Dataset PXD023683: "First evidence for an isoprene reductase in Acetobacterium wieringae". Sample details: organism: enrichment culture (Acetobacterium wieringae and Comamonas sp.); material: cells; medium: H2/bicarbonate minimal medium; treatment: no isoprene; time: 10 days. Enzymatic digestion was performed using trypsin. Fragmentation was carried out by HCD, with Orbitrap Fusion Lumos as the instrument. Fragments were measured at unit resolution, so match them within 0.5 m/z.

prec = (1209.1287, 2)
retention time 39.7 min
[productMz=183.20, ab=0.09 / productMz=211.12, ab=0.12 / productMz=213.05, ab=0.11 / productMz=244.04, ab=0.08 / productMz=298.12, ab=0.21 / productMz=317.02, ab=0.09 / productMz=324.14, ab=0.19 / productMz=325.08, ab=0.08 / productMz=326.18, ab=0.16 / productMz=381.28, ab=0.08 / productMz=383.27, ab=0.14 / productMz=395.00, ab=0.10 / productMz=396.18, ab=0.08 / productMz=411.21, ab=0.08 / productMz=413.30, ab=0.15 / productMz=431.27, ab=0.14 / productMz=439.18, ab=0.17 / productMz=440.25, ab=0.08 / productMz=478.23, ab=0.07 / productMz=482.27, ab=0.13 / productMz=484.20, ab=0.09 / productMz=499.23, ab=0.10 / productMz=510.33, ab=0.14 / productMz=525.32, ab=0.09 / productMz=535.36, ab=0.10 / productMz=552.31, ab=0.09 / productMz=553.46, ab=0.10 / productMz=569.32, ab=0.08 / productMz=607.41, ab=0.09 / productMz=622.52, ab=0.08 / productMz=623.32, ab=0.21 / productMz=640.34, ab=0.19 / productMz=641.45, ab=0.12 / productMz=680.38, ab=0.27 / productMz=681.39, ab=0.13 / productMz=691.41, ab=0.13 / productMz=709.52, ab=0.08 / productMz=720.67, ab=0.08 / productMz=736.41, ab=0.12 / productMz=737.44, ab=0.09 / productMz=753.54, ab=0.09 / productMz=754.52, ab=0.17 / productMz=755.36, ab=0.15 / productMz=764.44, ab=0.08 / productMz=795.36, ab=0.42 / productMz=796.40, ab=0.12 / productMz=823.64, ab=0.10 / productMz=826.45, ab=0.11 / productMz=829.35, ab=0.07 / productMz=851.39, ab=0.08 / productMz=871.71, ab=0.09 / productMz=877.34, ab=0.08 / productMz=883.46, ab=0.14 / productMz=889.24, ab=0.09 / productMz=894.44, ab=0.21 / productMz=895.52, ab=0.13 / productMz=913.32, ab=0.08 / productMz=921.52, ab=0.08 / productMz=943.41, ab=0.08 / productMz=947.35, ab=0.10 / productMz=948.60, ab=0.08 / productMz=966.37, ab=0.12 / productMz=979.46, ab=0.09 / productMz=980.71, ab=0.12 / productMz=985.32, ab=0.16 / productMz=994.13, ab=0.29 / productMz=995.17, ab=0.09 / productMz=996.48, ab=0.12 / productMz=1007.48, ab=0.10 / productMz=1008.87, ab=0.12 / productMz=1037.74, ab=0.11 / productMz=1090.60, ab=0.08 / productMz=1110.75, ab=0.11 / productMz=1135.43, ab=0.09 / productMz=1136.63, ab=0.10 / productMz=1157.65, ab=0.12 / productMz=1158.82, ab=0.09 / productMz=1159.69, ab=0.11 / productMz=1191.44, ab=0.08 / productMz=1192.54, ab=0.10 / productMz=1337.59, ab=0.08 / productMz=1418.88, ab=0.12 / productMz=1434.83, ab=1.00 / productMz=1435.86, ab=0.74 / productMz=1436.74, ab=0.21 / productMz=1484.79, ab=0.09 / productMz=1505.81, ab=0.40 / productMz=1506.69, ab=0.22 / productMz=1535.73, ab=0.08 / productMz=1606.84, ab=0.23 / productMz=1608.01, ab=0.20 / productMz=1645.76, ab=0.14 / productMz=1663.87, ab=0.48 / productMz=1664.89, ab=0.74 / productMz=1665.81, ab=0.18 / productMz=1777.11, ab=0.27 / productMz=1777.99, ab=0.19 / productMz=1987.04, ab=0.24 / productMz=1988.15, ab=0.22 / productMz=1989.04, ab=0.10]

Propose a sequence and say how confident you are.
ETISPLLGTAPSNELVDQIYEK (prob. 99%)

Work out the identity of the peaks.
* 213.05 = b2-H2O
* 326.18 = b3-H2O
* 413.30 = b4-H2O
* 431.27 = b4
* 439.18 = y3
* 510.33 = b5-H2O
* 535.36 = y4-NH3
* 552.31 = y4
* 623.32 = b6-H2O
* 680.38 = y5
* 681.39 = y5 13C
* 736.41 = b7-H2O
* 753.54 = y13++
* 754.52 = b7
* 795.36 = y6
* 796.40 = y6 13C
* 877.34 = y7-NH3
* 889.24 = y16++
* 894.44 = y7 or b9-H2O
* 994.13 = y18++
* 1007.48 = y8
* 1037.74 = y19++
* 1136.63 = y9
* 1337.59 = y11
* 1434.83 = y12
* 1435.86 = y12 13C
* 1505.81 = y13
* 1506.69 = y13 13C
* 1606.84 = y14
* 1608.01 = y14 13C
* 1663.87 = y15
* 1987.04 = y18
* 1988.15 = y18 13C

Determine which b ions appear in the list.
b4 and b7.

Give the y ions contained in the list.
y3, y4, y5, y6, y8, y9, y11, y12, y13, y14, y15, y16, y18 and y19.

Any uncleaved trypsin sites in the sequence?
Missed cleavages: none.

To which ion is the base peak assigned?
The signal at m/z 1434.83 is annotated y12: the last 12 residues (PSNELVDQIYEK), charge 1+.